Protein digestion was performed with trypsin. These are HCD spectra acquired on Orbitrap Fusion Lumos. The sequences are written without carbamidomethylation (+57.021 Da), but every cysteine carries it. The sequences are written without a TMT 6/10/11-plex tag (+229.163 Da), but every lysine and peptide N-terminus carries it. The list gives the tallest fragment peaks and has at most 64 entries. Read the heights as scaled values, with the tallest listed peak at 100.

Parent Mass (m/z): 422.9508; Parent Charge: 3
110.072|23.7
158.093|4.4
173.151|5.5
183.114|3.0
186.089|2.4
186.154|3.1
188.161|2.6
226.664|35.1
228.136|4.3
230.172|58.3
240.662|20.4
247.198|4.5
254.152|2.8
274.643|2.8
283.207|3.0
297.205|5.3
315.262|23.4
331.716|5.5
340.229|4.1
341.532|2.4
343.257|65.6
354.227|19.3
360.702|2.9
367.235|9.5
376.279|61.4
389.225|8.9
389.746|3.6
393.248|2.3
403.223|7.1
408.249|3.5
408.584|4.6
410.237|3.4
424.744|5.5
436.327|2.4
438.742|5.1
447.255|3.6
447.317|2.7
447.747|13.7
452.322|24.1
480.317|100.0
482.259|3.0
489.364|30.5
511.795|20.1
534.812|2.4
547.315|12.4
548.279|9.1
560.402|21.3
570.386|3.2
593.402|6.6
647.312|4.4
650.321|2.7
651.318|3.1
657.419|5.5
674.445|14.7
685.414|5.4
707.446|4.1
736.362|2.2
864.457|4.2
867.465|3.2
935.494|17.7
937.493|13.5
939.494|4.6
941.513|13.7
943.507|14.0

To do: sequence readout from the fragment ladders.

Precursor m/z = 422.9508, charge = 3+, neutral mass = 1265.831 Da.

y ions, from the C-terminus, starting at water plus a proton (19.018):
y1 376.279: +357.261 = K(+229.16)
y2 489.364: +113.085 = L/I
y3 560.402: +71.038 = A
y4 674.445: +114.043 = N
What remains between the final y ion and the whole peptide (MH+)? 592.39 = unidentified residues

Beginning at a proton (1.007), read the b ions from the N-terminus:
b1 343.257: +342.250 = L/I with the terminal +229.16
b2 480.317: +137.060 = H
b3 593.402: +113.085 = L/I
b4 707.446: +114.044 = N
Gap between the last b ion and the whole peptide (MH+, less water): 541.38 = unidentified residues

The sequence assigned to this spectrum is LHLNALK, and its computed mass is 1265.823 Da. The masses do not tell L from I, so that choice is not read from the ladders.

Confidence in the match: secure
Fragment assignments: 480.317: b2, 343.257: b1, 376.279: y1, 230.172: tag ion, 489.364: y2, 452.322: a2, 110.072: imm(H), 315.262: a1, 560.402: y3, 240.662: b2 2+, 354.227: b4 2+, 674.445: y4, 593.402: b3, 657.419: y4-NH3, 297.205: b3 2+, 158.093: internal NA-CO, 228.136: internal LN, 707.446: b4, 389.746: b5 2+, 186.089: internal NA